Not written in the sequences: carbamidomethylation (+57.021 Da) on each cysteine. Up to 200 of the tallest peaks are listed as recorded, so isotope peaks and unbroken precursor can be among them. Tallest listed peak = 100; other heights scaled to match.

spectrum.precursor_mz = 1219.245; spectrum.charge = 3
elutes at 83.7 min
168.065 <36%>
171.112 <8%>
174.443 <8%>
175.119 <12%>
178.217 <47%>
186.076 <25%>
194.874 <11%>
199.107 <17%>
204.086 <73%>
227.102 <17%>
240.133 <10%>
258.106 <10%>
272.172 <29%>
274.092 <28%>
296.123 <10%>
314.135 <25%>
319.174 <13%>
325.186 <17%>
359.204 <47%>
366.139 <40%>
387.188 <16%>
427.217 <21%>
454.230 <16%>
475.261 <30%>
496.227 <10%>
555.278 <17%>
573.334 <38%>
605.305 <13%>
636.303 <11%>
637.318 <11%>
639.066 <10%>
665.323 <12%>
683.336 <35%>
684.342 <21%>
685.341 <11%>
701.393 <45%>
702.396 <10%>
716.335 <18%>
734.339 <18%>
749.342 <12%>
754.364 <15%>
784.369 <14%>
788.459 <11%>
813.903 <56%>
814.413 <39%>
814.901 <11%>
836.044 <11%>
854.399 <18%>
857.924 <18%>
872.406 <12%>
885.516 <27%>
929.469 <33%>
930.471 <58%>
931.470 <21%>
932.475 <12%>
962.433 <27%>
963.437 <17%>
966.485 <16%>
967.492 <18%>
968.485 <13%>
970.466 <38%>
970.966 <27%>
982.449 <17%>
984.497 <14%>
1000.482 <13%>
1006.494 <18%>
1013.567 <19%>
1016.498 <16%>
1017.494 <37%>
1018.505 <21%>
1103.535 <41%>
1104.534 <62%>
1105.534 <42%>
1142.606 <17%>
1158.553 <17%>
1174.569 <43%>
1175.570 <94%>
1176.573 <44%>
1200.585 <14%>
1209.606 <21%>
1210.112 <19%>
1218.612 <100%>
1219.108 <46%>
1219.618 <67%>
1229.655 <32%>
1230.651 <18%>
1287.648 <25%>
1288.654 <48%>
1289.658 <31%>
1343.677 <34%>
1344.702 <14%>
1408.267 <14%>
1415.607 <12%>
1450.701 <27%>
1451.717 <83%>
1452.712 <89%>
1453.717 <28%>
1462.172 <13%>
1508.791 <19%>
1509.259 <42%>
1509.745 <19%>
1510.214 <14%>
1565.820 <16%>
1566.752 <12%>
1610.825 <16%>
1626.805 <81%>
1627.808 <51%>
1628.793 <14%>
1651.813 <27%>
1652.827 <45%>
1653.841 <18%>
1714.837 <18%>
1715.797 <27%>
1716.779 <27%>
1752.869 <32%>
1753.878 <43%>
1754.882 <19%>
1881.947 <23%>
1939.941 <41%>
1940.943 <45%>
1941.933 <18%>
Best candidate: TRTVDITNFTAKTISSPR carrying about 1648 Da of N-glycan of unsettled composition (prob. 90%)
Peak identities: ox HexNAc = 204.086 | Y3(2+) = 1288.654 | b3 = 359.204 | ox HexHexNAc = 366.139 | ox HexNAc-2H2O = 168.065 | y2 = 272.172 | Y5(2+) = 1450.701 | ox HexNAc-H2O = 186.076 | b5-H2O = 555.278 | y1 = 175.119 | y7 = 788.459

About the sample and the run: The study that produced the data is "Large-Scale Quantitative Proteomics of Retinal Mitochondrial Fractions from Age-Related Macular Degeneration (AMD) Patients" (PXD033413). Biological source: Homo sapiens. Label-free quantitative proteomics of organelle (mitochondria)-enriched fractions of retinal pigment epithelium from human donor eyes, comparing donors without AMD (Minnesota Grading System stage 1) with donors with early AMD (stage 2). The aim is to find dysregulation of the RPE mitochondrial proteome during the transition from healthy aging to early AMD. Experimental condition: material: retinal pigment epithelium, organelle-enriched fraction; clinical group: no AMD (Minnesota Grading System stage 1). For digestion, trypsin was used. These spectra were measured on Orbitrap Fusion Lumos.